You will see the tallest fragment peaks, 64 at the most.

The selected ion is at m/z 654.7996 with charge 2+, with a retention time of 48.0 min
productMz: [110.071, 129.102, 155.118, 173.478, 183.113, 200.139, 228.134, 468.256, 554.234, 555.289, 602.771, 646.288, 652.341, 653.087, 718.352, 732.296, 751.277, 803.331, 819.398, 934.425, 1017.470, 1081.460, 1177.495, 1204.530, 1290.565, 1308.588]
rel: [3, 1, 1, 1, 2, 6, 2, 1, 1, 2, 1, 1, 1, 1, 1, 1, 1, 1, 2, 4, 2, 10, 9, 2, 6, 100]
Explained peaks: {"y4+": 468.256, "y5+": 555.289, "y6+": 718.352, "y7+": 819.398, "y8+": 934.425, "y9+": 1081.460, "b2+": 228.134, "b10+": 1177.495, "y9-CH4SO+": 1017.470, "a2+": 200.139, "prec-NH3++": 646.288, "prec+": 1308.588, "H immonium": 110.071}
Peptide: NLM(+15.99)DTYSHQAL (prob. 99%)
Molecular formula: C55H85N15O20S | Share of listed intensity explained: 87% | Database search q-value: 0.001 | Protein: Histone lysine demethylase PHF8 (PHF8, Q9UPP1) | Position in protein: 559-569 | Protein's organism: Homo sapiens | Order not shown by the fragments: N1-L2, H8-A10

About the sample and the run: The analysed material came from Homo sapiens. Sample conditions: run type: fraction series; strain: SK-N-MC expressing HLA-A*02:01; material: cells; health: Ewing sarcoma; treatment: untreated; extract: HLA class I peptides (bb7.2 immunoprecipitation); fraction: 10. The peptides under study were measured in the absence of a protease digestion step. The peptides were measured on Orbitrap Fusion.